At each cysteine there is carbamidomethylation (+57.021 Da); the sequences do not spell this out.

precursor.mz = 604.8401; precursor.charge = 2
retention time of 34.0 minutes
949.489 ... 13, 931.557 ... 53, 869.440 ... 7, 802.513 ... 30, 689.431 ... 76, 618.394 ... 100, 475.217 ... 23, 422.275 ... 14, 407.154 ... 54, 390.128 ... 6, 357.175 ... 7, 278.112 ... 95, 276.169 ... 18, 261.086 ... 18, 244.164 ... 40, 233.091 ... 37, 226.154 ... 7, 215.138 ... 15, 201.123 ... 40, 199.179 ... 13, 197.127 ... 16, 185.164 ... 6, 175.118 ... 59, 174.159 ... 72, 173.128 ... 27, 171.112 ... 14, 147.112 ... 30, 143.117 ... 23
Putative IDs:
#1 YNELAPVFKK | near certain, 99%
Chemical formula: C58H89N13O15
Theoretical neutral mass: 1207.6601 Da
Share of listed intensity explained: 57%
Cleavages seen: 6 of 9
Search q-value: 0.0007
What each peak is: 147.112 y1+; 197.127 internal PV; 261.086 b2-NH3+; 276.169 internal FK; 278.112 b2+; 357.175 internal NEL; 390.128 b3-NH3+; 407.154 b3+; 422.275 y3+; 618.394 y5+; 689.431 y6+; 802.513 y7+; 931.557 y8+

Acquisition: Enzyme used for proteolysis: trypsin. The spectra were recorded on Q Exactive.